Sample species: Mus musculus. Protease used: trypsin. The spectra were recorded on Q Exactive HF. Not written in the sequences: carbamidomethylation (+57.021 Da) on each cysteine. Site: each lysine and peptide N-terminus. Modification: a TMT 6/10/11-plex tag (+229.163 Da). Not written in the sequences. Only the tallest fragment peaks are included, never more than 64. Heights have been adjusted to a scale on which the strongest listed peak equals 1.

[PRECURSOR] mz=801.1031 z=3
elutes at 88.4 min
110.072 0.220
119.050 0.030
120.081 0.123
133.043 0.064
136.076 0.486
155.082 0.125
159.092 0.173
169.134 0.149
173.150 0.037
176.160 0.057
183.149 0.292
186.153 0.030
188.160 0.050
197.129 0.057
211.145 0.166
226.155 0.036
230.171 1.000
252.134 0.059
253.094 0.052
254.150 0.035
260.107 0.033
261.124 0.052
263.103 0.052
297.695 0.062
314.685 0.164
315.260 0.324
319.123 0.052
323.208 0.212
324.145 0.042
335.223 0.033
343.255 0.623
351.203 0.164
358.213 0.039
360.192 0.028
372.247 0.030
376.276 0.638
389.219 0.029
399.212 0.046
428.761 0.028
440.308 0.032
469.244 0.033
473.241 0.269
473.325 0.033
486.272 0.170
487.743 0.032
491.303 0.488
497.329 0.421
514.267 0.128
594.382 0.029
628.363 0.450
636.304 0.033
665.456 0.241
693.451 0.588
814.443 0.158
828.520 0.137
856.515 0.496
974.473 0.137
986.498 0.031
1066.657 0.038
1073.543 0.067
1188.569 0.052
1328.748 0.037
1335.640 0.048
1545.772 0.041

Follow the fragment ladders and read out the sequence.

The precursor ion (m/z 801.1031, charge 3+) has a neutral mass of 2400.287 Da.

y ions, from the C-terminus, starting at water plus a proton (19.018):
y1 376.276: +357.258 = K(+229.16)
y2 491.303: +115.027 = D
y3 628.363: +137.060 = H
y4 814.443: +186.080 = W
y5 974.473: +160.030 = C(+57.02)
y6 1073.543: +99.070 = V
y7 1188.569: +115.026 = D
y8 1335.640: +147.071 = F
y10 1545.772: +210.132 = a gap, perhaps L/I + P
How far from the last y ion to MH+? 855.52 = an unread stretch

Series: b; read from: N-terminus; start: a proton (1.007):
b1 343.255: +342.248 = L/I with the terminal +229.16
b2 440.308: +97.053 = P
b3 497.329: +57.021 = G
b4 594.382: +97.053 = P
b5 693.451: +99.069 = V
b6 856.515: +163.064 = Y
b8 1066.657: +210.142 = a gap, perhaps L/I + P
b10 1328.748: +262.091 = a gap, perhaps D + F, or M + M

Together the steps give LPGPVY<gap 210.142>FDVCWHDK, with each open stretch written as its mass. Read L as L or I.

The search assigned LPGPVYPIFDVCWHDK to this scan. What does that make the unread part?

PI accounts for the 210.142 gap (calc. 210.137).
The peptide's calculated mass is 2400.271 Da.

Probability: 99%
Fragment assignments: 110.072 -> immonium H; 120.081 -> immonium F; 133.043 -> immonium C(cam); 136.076 -> immonium Y; 155.082 -> internal PG; 159.092 -> immonium W; 169.134 -> internal PV-CO; 183.149 -> internal PI-CO; 197.129 -> internal PV; 211.145 -> internal PI; 230.171 -> intact tag; 252.134 -> internal PGP; 253.094 -> internal HD; 254.150 -> internal GPV; 260.107 -> internal VC; 261.124 -> internal YP; 263.103 -> internal FD; 314.685 -> y3 2+; 315.260 -> a1; 324.145 -> internal WH; 343.255 -> b1; 351.203 -> internal PGPV; 358.213 -> internal PIF; 360.192 -> internal PVY; 376.276 -> y1; 399.212 -> y4-NH3 2+; 440.308 -> b2; 473.241 -> internal PIFD; 487.743 -> y5 2+; 491.303 -> y2; 497.329 -> b3; 514.267 -> internal PGPVY; 594.382 -> b4; 628.363 -> y3; 665.456 -> a5; 693.451 -> b5; 814.443 -> y4; 828.520 -> a6; 856.515 -> b6; 974.473 -> y5; 1066.657 -> b8; 1073.543 -> y6; 1188.569 -> y7; 1328.748 -> b10; 1335.640 -> y8; 1545.772 -> y10